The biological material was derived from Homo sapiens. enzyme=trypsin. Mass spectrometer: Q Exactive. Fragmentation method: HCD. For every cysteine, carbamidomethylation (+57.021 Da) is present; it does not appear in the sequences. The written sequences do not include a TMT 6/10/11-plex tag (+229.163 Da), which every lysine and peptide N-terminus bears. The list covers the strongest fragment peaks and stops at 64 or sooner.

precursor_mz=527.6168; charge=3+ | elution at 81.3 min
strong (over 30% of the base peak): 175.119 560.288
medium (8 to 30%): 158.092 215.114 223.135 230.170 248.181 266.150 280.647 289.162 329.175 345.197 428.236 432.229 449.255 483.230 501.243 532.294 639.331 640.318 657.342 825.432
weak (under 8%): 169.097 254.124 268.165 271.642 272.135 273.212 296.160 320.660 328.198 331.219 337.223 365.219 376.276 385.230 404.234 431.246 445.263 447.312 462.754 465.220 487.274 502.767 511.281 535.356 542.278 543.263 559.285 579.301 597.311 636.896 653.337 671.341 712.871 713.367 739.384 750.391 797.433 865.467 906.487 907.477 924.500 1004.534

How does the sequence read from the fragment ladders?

From precursor m/z 527.6168 and charge 3+, the neutral mass comes to 1579.829 Da.

Reading the y ions from the C-terminus, with water plus a proton (19.018) as the start:
y1 175.119: +156.101 = R
y2 331.219: +156.100 = R
y3 445.263: +114.044 = N
From the last y ion to the whole peptide (MH+): 1135.57 = a gap, not read here

For the b series, read from the N-terminus and start from a proton (1.007):
b1 345.197: +344.190 = D with the terminal +229.16
b2 432.229: +87.032 = S
b3 560.288: +128.059 = Q
b4 657.342: +97.054 = P
b6 825.432: +168.090 = perhaps A + P (order unknown)
b7 924.500: +99.068 = V

From b 924.500, y 445.263 and the neutral mass: 212.08 = perhaps D + P (order unknown)

The steps fix DSQP(168.090 Da)V(212.08 Da)NRR, where a mass stands for residues that they leave open.

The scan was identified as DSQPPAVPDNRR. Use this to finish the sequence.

168.090 = PA (calculated 168.090)
212.08 = PD (calculated 212.080)
Peptide mass: 1579.827 Da (calculated).

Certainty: high
Annotation:
  158.092 y1-NH3
  169.097 internal PA
  175.119 y1
  223.135 y3^2
  230.170 whole tag
  266.150 internal PPA
  268.165 internal PAV
  271.642 y4-H2O^2
  272.135 y4-NH3^2
  280.647 y4^2
  320.660 y5-NH3^2
  329.175 y5^2
  331.219 y2
  345.197 b1
  365.219 internal PPAV
  404.234 a2
  428.236 y3-NH3
  432.229 b2
  445.263 y3
  462.754 y8^2
  483.230 internal PDNR
  502.767 y9-NH3^2
  511.281 y9^2
  532.294 a3
  542.278 b3-H2O
  543.263 b3-NH3
  560.288 b3
  639.331 b4-H2O
  640.318 b4-NH3
  657.342 b4
  739.384 y6-NH3
  797.433 a6
  825.432 b6
  906.487 b7-H2O
  907.477 b7-NH3
  924.500 b7
  1004.534 b8-NH3